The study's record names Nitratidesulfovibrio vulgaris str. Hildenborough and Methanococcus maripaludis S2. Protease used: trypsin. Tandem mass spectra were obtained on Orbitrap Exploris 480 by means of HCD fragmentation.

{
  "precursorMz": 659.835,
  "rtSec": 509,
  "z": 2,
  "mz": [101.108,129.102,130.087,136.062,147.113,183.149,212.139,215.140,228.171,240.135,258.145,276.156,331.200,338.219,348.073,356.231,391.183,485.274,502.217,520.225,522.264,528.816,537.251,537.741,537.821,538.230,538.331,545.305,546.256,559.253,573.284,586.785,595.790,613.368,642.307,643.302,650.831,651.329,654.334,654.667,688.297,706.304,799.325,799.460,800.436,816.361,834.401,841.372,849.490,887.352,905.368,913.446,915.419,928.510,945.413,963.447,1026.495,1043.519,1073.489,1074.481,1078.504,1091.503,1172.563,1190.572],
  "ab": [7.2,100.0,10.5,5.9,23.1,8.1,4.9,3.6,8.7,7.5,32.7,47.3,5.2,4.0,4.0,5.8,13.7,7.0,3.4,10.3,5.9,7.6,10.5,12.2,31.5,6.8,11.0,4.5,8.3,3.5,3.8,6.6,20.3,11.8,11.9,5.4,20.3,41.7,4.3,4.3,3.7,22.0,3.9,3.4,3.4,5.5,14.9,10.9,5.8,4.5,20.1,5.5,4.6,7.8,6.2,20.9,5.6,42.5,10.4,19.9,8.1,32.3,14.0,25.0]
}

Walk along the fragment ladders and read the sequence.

Precursor: m/z 659.835; charge: 2+; neutral mass: 1317.655 Da.

The y series is read from the C-terminus and starts from water plus a proton (19.018):
y1 147.113: +128.095 = K
y2 276.156: +129.043 = E
y3 391.183: +115.027 = D
y4 520.225: +129.042 = E
y5 706.304: +186.079 = W
y6 834.401: +128.097 = K
y7 963.447: +129.046 = E
y8 1091.503: +128.056 = Q
y9 1190.572: +99.069 = V
From the last y ion to the intact peptide (MH+): 128.09 = K

The b ladder begins at 1.007 (a proton) and is read from the N-terminus:
b2 228.171: +227.164 = possibly K + V (order not shown)
b3 356.231: +128.060 = Q
b4 485.274: +129.043 = E
b5 613.368: +128.094 = K
b 1043.519: +430.151 = a gap, not read here
b 1172.563: +129.044 = E
The whole peptide (MH+ - H2O) lies 128.09 above the last b ion, matching K

Matched peptide: KVQEKWEDEK. Calculated mass: 1317.656 Da.

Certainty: almost certain
Fragment assignments: 147.113 -> y1 +K | 276.156 -> y2 +E | 391.183 -> y3 +D | 520.225 -> y4 +E | 706.304 -> y5 +W | 834.401 -> y6 +K | 963.447 -> y7 +E | 1091.503 -> y8 +Q | 546.256 -> y8 2+ | 1190.572 -> y9 +V | 595.790 -> y9 2+ | 228.171 -> b2 +KV | 356.231 -> b3 +Q | 485.274 -> b4 +E | 613.368 -> b5 +K | 1043.519 -> b8 +WED | 522.264 -> b8 2+ | 1172.563 -> b9 +E | 586.785 -> b9 2+ | 129.102 -> y1-H2O | 130.087 -> y1-NH3 | 258.145 -> y2-H2O | 502.217 -> y4-H2O | 688.297 -> y5-H2O | 1073.489 -> y8-H2O | 1074.481 -> y8-NH3 | 537.251 -> y8-H2O 2+ | 537.741 -> y8-NH3 2+ | 338.219 -> b3-H2O | 1026.495 -> b8-NH3 | 101.108 -> a1 | 650.831 -> parent-H2O 2+ | 651.329 -> parent-NH3 2+ | 559.253 -> internal KWED